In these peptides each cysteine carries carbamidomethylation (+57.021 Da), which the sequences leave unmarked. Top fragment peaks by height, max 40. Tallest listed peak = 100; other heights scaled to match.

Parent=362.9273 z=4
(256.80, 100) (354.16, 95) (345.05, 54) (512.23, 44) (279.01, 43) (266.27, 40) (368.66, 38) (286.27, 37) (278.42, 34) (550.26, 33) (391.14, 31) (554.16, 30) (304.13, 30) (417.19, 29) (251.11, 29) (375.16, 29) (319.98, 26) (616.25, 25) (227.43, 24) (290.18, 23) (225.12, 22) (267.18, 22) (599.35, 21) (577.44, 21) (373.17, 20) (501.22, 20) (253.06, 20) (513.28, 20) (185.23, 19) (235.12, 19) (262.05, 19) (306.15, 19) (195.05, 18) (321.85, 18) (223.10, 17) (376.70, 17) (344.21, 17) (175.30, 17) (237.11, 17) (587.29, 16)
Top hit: RESQDPHSIHDK, 99%
Modifications: none
Elemental formula: C59H93N21O22
Precursor mass error: -0.2 ppm
Intensity explained: 32%
Bonds covered: 8 of 11
Protein's organism: Mus musculus
Precursor neutral mass: 1447.680 Da
Matched peaks:
y4++ 256.80
y4+ 512.23
y6++ 368.66
b2+ 286.27
b4++ 251.11
b5+ 616.25
y5+ 599.35
b3+ 373.17
b4+ 501.22
y4+ isotope 513.28
y2+ 262.05

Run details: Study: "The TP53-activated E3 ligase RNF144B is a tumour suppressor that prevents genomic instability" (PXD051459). The sample is from Mus musculus. enzyme=trypsin. Fragmentation by HCD; spectra measured on Orbitrap Eclipse. Fragment m/z values are accurate only to about 0.5.